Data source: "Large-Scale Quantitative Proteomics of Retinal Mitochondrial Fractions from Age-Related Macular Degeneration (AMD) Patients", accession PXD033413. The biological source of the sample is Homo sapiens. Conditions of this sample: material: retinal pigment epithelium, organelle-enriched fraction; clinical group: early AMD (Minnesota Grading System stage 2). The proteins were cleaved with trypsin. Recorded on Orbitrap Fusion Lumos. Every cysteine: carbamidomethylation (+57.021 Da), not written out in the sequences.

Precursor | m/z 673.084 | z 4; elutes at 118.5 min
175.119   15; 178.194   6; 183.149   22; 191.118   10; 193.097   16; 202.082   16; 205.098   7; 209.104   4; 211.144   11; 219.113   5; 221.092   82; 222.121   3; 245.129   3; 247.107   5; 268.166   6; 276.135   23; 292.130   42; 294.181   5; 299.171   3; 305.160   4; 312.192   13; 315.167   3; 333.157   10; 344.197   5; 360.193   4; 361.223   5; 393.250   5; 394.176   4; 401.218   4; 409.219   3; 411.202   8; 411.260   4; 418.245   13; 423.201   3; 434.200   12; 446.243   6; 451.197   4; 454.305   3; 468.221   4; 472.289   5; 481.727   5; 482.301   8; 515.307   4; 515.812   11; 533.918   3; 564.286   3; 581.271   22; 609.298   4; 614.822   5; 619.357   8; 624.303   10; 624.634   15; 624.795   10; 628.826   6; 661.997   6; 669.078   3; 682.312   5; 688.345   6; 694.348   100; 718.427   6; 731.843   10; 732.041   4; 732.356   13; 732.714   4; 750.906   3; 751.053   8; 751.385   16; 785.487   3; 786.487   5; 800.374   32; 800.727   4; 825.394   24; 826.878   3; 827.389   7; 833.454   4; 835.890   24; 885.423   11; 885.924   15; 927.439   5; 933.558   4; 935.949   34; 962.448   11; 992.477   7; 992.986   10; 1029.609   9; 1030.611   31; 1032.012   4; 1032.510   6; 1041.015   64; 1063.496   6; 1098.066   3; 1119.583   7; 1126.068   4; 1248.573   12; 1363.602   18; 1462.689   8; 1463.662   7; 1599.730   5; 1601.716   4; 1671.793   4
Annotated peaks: 175.119 y1; 434.200 y4; 581.271 y5; 694.348 y6; 825.394 y7; 962.448 y8; 481.727 y8 2+; 1063.496 y9; 1248.573 y11; 624.795 y11 2+; 1363.602 y12; 682.312 y12 2+; 1462.689 y13; 731.843 y13 2+; 1599.730 y14; 800.374 y14 2+; 533.918 y14 3+; 835.890 y15 2+; 885.423 y16 2+; 935.949 y17 2+; 624.303 y17 3+; 992.477 y18 2+; 661.997 y18 3+; 1041.015 y19 2+; 732.041 y20 3+; 1126.068 y21 2+; 751.053 y21 3+; 221.092 b2; 292.130 b3; 609.298 b6; 800.727 b23 3+; 826.878 y15-H2O 2+; 827.389 y15-NH3 2+; 927.439 y17-NH3 2+; 1032.012 y19-H2O 2+; 1032.510 y19-NH3 2+; 688.345 b7-H2O; 1119.583 b21-H2O 2+; 193.097 a2; 183.149 int. LP-CO; 191.118 int. AF-CO; 205.098 int. FG; 209.104 int. AH; 211.144 int. LP; 219.113 int. AF; 268.166 int. GLP; 276.135 int. GAF; 294.181 int. PIT-H2O; 312.192 int. PIT; 333.157 int. GAFG; 409.219 int. TVAH; 411.260 int. PITV; 423.201 int. AHVD; 482.301 int. PITVA; 619.357 int. PITVAH; 624.634 y17 3+ 13C; 751.385 y21 3+ 13C; 885.924 y16 2+ 13C; 992.986 y18 2+ 13C
ID: YGAFGLPITVAHVDGQTHMLFGSDR
Assignment confidence: 0.99
Modifications: none
Elemental formula: C121H181N33O35S
Explained intensity: 78%
Cleavages seen: 21 of 24
Neutral mass: 2688.307 Da
Order not shown by the fragments: Y1-G2, G15-Q16, G22-S23